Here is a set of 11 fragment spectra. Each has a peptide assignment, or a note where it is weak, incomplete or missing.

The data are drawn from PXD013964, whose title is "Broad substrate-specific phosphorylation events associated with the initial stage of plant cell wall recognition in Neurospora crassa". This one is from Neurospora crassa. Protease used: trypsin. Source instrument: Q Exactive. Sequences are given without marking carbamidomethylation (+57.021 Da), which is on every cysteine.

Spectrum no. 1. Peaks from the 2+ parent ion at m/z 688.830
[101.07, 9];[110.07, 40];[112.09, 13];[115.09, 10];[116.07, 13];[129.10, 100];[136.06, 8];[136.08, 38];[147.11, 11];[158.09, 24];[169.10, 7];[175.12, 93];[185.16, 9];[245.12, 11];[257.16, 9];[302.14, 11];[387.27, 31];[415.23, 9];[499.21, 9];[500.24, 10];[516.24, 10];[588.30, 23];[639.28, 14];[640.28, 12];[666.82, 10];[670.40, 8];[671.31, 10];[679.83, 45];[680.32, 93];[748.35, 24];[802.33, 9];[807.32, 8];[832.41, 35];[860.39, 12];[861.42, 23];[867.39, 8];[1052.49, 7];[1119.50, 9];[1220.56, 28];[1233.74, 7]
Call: RTEELCAPTGSR
Chance of being right: 99%
Mods: only the fixed ones
Cleavages seen: 7 of 11
Peak identities:
[101.07, 9] ?;[110.07, 40] ?;[112.09, 13] R-NH3 immonium;[115.09, 10] ?;[116.07, 13] ?;[129.10, 100] ?;[136.06, 8] ?;[136.08, 38] ?;[147.11, 11] ?;[158.09, 24] y1-NH3;[169.10, 7] int(AP);[175.12, 93] y1;[185.16, 9] ?;[245.12, 11] y2-NH3;[257.16, 9] ?;[302.14, 11] ?;[387.27, 31] ?;[415.23, 9] ?;[499.21, 9] b4-NH3;[500.24, 10] y5-NH3;[516.24, 10] b4;[588.30, 23] y6;[639.28, 14] ?;[640.28, 12] ?;[666.82, 10] ?;[670.40, 8] ?;[671.31, 10] ?;[679.83, 45] prec-H2O++;[680.32, 93] prec-NH3++;[748.35, 24] y7;[802.33, 9] ?;[807.32, 8] ?;[832.41, 35] ?;[860.39, 12] b7;[861.42, 23] y8;[867.39, 8] ?;[1052.49, 7] ?;[1119.50, 9] y10;[1220.56, 28] y11;[1233.74, 7] ?

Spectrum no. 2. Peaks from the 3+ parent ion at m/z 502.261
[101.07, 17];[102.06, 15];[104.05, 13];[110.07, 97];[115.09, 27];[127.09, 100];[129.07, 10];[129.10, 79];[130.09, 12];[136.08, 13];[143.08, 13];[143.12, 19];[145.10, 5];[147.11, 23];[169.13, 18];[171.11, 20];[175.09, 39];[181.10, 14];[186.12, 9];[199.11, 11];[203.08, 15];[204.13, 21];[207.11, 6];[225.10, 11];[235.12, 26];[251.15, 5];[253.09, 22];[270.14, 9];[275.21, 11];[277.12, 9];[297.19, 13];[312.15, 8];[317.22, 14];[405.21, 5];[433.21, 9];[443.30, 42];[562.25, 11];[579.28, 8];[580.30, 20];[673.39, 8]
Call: AAPTAYEQTEPAKK
Chance of being right: 90%
Mods: none
Cleavages seen: 5 of 13
Peak identities:
[101.07, 17] Q immonium;[102.06, 15] E immonium;[104.05, 13] ?;[110.07, 97] ?;[115.09, 27] a2;[127.09, 100] ?;[129.07, 10] ?;[129.10, 79] y1-H2O;[130.09, 12] y1-NH3;[136.08, 13] Y immonium;[143.08, 13] b2;[143.12, 19] ?;[145.10, 5] ?;[147.11, 23] y1;[169.13, 18] ?;[171.11, 20] ?;[175.09, 39] ?;[181.10, 14] ?;[186.12, 9] ?;[199.11, 11] ?;[203.08, 15] ?;[204.13, 21] ?;[207.11, 6] ?;[225.10, 11] ?;[235.12, 26] ?;[251.15, 5] ?;[253.09, 22] ?;[270.14, 9] ?;[275.21, 11] y2;[277.12, 9] ?;[297.19, 13] ?;[312.15, 8] ?;[317.22, 14] ?;[405.21, 5] ?;[433.21, 9] ?;[443.30, 42] y4;[562.25, 11] ?;[579.28, 8] ?;[580.30, 20] ?;[673.39, 8] y6

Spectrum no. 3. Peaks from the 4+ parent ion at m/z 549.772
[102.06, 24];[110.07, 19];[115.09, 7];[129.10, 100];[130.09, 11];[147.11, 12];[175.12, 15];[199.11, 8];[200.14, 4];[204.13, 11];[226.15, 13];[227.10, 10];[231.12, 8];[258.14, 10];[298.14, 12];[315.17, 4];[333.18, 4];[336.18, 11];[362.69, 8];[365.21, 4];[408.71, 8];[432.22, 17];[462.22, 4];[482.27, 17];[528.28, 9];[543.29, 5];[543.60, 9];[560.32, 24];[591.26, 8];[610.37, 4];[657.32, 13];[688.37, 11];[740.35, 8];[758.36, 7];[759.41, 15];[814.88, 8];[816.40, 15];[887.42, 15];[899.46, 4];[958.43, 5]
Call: AAKPEAPKEEEEAPKEGEEK
Chance of being right: 90%
Mods: none
Cleavages seen: 6 of 19
Peak identities:
[102.06, 24] E immonium;[110.07, 19] ?;[115.09, 7] a2;[129.10, 100] y1-H2O;[130.09, 11] y1-NH3;[147.11, 12] y1;[175.12, 15] ?;[199.11, 8] ?;[200.14, 4] ?;[204.13, 11] ?;[226.15, 13] ?;[227.10, 10] ?;[231.12, 8] ?;[258.14, 10] y2-H2O;[298.14, 12] ?;[315.17, 4] ?;[333.18, 4] b7++;[336.18, 11] ?;[362.69, 8] ?;[365.21, 4] ?;[408.71, 8] y7++;[432.22, 17] ?;[462.22, 4] y4;[482.27, 17] ?;[528.28, 9] ?;[543.29, 5] ?;[543.60, 9] y14+++;[560.32, 24] ?;[591.26, 8] y5;[610.37, 4] ?;[657.32, 13] ?;[688.37, 11] ?;[740.35, 8] ?;[758.36, 7] ?;[759.41, 15] ?;[814.88, 8] y14++;[816.40, 15] y7;[887.42, 15] ?;[899.46, 4] ?;[958.43, 5] ?

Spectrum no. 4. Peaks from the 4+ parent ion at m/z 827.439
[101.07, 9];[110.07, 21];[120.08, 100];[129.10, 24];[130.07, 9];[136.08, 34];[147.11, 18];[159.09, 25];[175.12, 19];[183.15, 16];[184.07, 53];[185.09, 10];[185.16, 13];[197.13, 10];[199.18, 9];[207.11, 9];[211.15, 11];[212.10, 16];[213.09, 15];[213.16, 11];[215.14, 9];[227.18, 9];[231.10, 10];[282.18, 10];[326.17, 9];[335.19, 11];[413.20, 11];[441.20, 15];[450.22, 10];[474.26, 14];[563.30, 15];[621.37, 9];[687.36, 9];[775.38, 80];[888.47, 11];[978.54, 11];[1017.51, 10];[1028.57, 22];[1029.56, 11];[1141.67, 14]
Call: VLVTAHVEKLPNPIAAWDSFTEIPDLDTSK
Chance of being right: 90%
Mods: none
Cleavages seen: 9 of 29
Peak identities:
[101.07, 9] ?;[110.07, 21] H immonium;[120.08, 100] F immonium;[129.10, 24] y1-H2O;[130.07, 9] ?;[136.08, 34] ?;[147.11, 18] y1;[159.09, 25] y3-H2O++;[175.12, 19] ?;[183.15, 16] int(LP-CO);[184.07, 53] ?;[185.09, 10] int(PD-CO);[185.16, 13] a2;[197.13, 10] ?;[199.18, 9] ?;[207.11, 9] ?;[211.15, 11] int(LP);[212.10, 16] int(PN);[213.09, 15] int(PD);[213.16, 11] b2;[215.14, 9] ?;[227.18, 9] ?;[231.10, 10] int(TE);[282.18, 10] int(PIA);[326.17, 9] int(IPD);[335.19, 11] y3;[413.20, 11] ?;[441.20, 15] int(PDLD);[450.22, 10] y4;[474.26, 14] ?;[563.30, 15] y5;[621.37, 9] b6;[687.36, 9] ?;[775.38, 80] y7;[888.47, 11] y8;[978.54, 11] ?;[1017.51, 10] y9;[1028.57, 22] ?;[1029.56, 11] ?;[1141.67, 14] ?

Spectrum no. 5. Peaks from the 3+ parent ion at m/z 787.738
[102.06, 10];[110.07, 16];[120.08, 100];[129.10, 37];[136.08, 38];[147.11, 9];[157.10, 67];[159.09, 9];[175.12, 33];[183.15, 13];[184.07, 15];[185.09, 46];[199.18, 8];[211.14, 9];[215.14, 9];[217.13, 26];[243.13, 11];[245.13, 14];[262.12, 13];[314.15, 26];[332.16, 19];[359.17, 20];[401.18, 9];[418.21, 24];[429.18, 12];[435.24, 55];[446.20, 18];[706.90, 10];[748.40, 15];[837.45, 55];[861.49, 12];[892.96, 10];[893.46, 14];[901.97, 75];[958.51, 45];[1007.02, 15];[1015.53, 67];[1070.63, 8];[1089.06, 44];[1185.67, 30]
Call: SPFNLETCARPNILALEPYR
Chance of being right: 99%
Mods: only the fixed ones
Cleavages seen: 11 of 19
Peak identities:
[102.06, 10] E immonium;[110.07, 16] ?;[120.08, 100] F immonium;[129.10, 37] ?;[136.08, 38] Y immonium;[147.11, 9] ?;[157.10, 67] a2;[159.09, 9] ?;[175.12, 33] y1;[183.15, 13] ?;[184.07, 15] ?;[185.09, 46] b2;[199.18, 8] ?;[211.14, 9] ?;[215.14, 9] int(LE-CO);[217.13, 26] int(PF-CO);[243.13, 11] int(LE);[245.13, 14] int(PF);[262.12, 13] int(FN);[314.15, 26] b3-H2O;[332.16, 19] b3;[359.17, 20] int(PFN);[401.18, 9] ?;[418.21, 24] y3-NH3;[429.18, 12] b4-NH3;[435.24, 55] y3;[446.20, 18] b4;[706.90, 10] y12++;[748.40, 15] y6;[837.45, 55] y14++;[861.49, 12] y7;[892.96, 10] y15-H2O++;[893.46, 14] y15-NH3++;[901.97, 75] y15++;[958.51, 45] y16++;[1007.02, 15] y17-NH3++;[1015.53, 67] y17++;[1070.63, 8] ?;[1089.06, 44] y18++;[1185.67, 30] y10

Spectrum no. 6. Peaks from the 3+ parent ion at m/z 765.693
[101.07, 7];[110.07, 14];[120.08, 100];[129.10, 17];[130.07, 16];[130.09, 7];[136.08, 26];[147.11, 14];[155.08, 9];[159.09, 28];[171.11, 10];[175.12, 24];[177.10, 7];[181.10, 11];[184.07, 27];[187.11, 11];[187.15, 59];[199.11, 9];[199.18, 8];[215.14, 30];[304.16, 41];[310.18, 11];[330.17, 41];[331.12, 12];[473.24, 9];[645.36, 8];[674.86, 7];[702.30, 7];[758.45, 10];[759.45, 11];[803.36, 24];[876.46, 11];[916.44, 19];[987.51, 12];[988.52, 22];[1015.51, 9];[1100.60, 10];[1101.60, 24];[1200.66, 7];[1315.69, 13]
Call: SGFDGPWTFSPTVLTNDYYK
Chance of being right: 90%
Mods: none
Cleavages seen: 7 of 19
Peak identities:
[101.07, 7] ?;[110.07, 14] ?;[120.08, 100] F immonium;[129.10, 17] y1-H2O;[130.07, 16] ?;[130.09, 7] y1-NH3;[136.08, 26] Y immonium;[147.11, 14] y1;[155.08, 9] ?;[159.09, 28] W immonium;[171.11, 10] ?;[175.12, 24] ?;[177.10, 7] ?;[181.10, 11] ?;[184.07, 27] ?;[187.11, 11] ?;[187.15, 59] ?;[199.11, 9] ?;[199.18, 8] ?;[215.14, 30] ?;[304.16, 41] ?;[310.18, 11] y2;[330.17, 41] ?;[331.12, 12] int(TND);[473.24, 9] y3;[645.36, 8] ?;[674.86, 7] ?;[702.30, 7] y5;[758.45, 10] ?;[759.45, 11] ?;[803.36, 24] y6;[876.46, 11] ?;[916.44, 19] y7;[987.51, 12] ?;[988.52, 22] ?;[1015.51, 9] y8;[1100.60, 10] ?;[1101.60, 24] ?;[1200.66, 7] ?;[1315.69, 13] ?

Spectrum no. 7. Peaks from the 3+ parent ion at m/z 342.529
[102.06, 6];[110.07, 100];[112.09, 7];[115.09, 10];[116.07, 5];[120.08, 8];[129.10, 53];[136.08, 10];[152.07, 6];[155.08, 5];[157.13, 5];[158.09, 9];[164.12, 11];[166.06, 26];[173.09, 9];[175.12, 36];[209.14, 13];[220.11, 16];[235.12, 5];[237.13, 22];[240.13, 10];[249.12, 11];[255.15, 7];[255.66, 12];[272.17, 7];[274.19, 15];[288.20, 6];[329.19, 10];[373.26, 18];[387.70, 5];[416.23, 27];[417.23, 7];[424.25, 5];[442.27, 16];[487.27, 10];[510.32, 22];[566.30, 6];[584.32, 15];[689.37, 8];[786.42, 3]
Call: AEKIPASGPR
Chance of being right: 99%
Mods: none
Cleavages seen: 6 of 9
Peak identities:
[102.06, 6] E immonium;[110.07, 100] ?;[112.09, 7] R-NH3 immonium;[115.09, 10] ?;[116.07, 5] ?;[120.08, 8] ?;[129.10, 53] ?;[136.08, 10] ?;[152.07, 6] ?;[155.08, 5] ?;[157.13, 5] ?;[158.09, 9] y1-NH3;[164.12, 11] ?;[166.06, 26] ?;[173.09, 9] a2;[175.12, 36] y1;[209.14, 13] ?;[220.11, 16] ?;[235.12, 5] ?;[237.13, 22] ?;[240.13, 10] ?;[249.12, 11] ?;[255.15, 7] y2-NH3;[255.66, 12] ?;[272.17, 7] y2;[274.19, 15] ?;[288.20, 6] ?;[329.19, 10] y3;[373.26, 18] ?;[387.70, 5] ?;[416.23, 27] y4;[417.23, 7] b9-H2O++;[424.25, 5] b4-H2O;[442.27, 16] b4;[487.27, 10] y5;[510.32, 22] ?;[566.30, 6] y6-H2O;[584.32, 15] y6;[689.37, 8] ?;[786.42, 3] ?

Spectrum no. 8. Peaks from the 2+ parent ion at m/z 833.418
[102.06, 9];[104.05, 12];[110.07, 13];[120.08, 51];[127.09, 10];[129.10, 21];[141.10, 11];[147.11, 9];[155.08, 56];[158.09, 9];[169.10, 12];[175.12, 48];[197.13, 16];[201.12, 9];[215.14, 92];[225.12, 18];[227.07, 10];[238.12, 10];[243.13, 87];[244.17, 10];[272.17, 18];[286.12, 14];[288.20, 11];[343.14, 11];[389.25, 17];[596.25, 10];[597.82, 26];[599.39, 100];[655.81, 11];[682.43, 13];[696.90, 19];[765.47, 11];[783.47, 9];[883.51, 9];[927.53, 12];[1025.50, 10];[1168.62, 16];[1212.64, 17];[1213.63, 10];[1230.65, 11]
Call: ELIPGMGSTT[Phospho]PITIR
Chance of being right: 95%
Mods: phosphorylation on T10
Cleavages seen: 7 of 14
Peak identities:
[102.06, 9] a1;[104.05, 12] M immonium;[110.07, 13] ?;[120.08, 51] ?;[127.09, 10] int(PG-CO);[129.10, 21] ?;[141.10, 11] ?;[147.11, 9] ?;[155.08, 56] int(PG);[158.09, 9] y1-NH3;[169.10, 12] ?;[175.12, 48] y1;[197.13, 16] ?;[201.12, 9] ?;[215.14, 92] a2;[225.12, 18] b2-H2O;[227.07, 10] ?;[238.12, 10] ?;[243.13, 87] b2;[244.17, 10] ?;[272.17, 18] ?;[286.12, 14] int(PGM);[288.20, 11] y2;[343.14, 11] int(PGMG);[389.25, 17] y3;[596.25, 10] ?;[597.82, 26] ?;[599.39, 100] y5;[655.81, 11] y12++;[682.43, 13] y6-H3PO4;[696.90, 19] ?;[765.47, 11] ?;[783.47, 9] y7-H3PO4;[883.51, 9] ?;[927.53, 12] y9-H3PO4;[1025.50, 10] y9;[1168.62, 16] ?;[1212.64, 17] y12-H3PO4;[1213.63, 10] ?;[1230.65, 11] ?

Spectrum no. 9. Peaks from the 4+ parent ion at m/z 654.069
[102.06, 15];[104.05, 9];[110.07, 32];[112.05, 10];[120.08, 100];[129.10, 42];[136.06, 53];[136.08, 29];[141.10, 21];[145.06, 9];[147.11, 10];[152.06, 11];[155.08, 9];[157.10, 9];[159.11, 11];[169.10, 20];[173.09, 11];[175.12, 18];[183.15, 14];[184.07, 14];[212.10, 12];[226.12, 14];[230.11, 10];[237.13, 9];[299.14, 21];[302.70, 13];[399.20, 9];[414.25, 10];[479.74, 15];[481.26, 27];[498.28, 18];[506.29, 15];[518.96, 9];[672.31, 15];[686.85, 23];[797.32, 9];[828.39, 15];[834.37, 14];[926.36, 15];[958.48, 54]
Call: APYGPIKHPGDIGS[Phospho]PIVGSGSFHVGS
Chance of being right: 60%
Peak identities:
[102.06, 15] ?;[104.05, 9] ?;[110.07, 32] H immonium;[112.05, 10] ?;[120.08, 100] F immonium;[129.10, 42] ?;[136.06, 53] ?;[136.08, 29] Y immonium;[141.10, 21] a2;[145.06, 9] y2-H2O;[147.11, 10] ?;[152.06, 11] ?;[155.08, 9] ?;[157.10, 9] ?;[159.11, 11] ?;[169.10, 20] b2;[173.09, 11] ?;[175.12, 18] ?;[183.15, 14] ?;[184.07, 14] ?;[212.10, 12] ?;[226.12, 14] ?;[230.11, 10] ?;[237.13, 9] ?;[299.14, 21] ?;[302.70, 13] ?;[399.20, 9] y4;[414.25, 10] ?;[479.74, 15] ?;[481.26, 27] ?;[498.28, 18] ?;[506.29, 15] ?;[518.96, 9] ?;[672.31, 15] ?;[686.85, 23] b14-H3PO4++;[797.32, 9] ?;[828.39, 15] ?;[834.37, 14] y9;[926.36, 15] ?;[958.48, 54] ?

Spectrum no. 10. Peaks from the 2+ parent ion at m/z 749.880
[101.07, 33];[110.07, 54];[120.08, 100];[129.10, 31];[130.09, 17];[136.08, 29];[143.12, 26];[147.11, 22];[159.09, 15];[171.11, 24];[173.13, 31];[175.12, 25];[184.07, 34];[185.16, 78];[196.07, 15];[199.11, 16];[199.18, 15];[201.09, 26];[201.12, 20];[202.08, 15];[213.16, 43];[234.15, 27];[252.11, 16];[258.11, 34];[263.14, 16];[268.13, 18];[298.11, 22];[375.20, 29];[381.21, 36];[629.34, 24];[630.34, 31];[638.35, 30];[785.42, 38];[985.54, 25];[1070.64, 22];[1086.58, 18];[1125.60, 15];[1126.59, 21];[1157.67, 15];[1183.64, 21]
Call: GGGGSPTSIFSGLFSK
Chance of being right: 99%
Mods: none
Cleavages seen: 8 of 15
Peak identities:
[101.07, 33] ?;[110.07, 54] ?;[120.08, 100] F immonium;[129.10, 31] y1-H2O;[130.09, 17] y1-NH3;[136.08, 29] ?;[143.12, 26] ?;[147.11, 22] y1;[159.09, 15] ?;[171.11, 24] ?;[173.13, 31] ?;[175.12, 25] ?;[184.07, 34] int(GGS-H2O);[185.16, 78] ?;[196.07, 15] ?;[199.11, 16] ?;[199.18, 15] ?;[201.09, 26] ?;[201.12, 20] ?;[202.08, 15] int(GGS);[213.16, 43] ?;[234.15, 27] y2;[252.11, 16] ?;[258.11, 34] ?;[263.14, 16] ?;[268.13, 18] ?;[298.11, 22] b5-H2O;[375.20, 29] ?;[381.21, 36] y3;[629.34, 24] ?;[630.34, 31] ?;[638.35, 30] y6;[785.42, 38] y7;[985.54, 25] y9;[1070.64, 22] ?;[1086.58, 18] y10;[1125.60, 15] ?;[1126.59, 21] ?;[1157.67, 15] ?;[1183.64, 21] y11

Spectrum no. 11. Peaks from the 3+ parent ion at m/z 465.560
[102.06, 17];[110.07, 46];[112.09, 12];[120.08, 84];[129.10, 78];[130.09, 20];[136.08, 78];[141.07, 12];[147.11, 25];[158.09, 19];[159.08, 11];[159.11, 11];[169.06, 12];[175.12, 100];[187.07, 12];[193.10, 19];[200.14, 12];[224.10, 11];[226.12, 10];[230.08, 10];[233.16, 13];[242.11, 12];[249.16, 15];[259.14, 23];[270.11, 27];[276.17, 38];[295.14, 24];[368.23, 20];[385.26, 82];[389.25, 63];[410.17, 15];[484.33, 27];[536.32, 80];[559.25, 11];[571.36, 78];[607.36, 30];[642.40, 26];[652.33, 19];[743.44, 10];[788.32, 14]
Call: KNDSNNDAFITR
Chance of being right: 99%
Mods: none
Cleavages seen: 6 of 11
Peak identities:
[102.06, 17] ?;[110.07, 46] ?;[112.09, 12] R-NH3 immonium;[120.08, 84] F immonium;[129.10, 78] ?;[130.09, 20] ?;[136.08, 78] ?;[141.07, 12] ?;[147.11, 25] ?;[158.09, 19] y1-NH3;[159.08, 11] ?;[159.11, 11] ?;[169.06, 12] ?;[175.12, 100] y1;[187.07, 12] ?;[193.10, 19] ?;[200.14, 12] ?;[224.10, 11] ?;[226.12, 10] b2-NH3;[230.08, 10] ?;[233.16, 13] ?;[242.11, 12] ?;[249.16, 15] ?;[259.14, 23] y2-NH3;[270.11, 27] ?;[276.17, 38] y2;[295.14, 24] ?;[368.23, 20] ?;[385.26, 82] ?;[389.25, 63] y3;[410.17, 15] ?;[484.33, 27] ?;[536.32, 80] y4;[559.25, 11] b5;[571.36, 78] ?;[607.36, 30] y5;[642.40, 26] ?;[652.33, 19] ?;[743.44, 10] ?;[788.32, 14] b7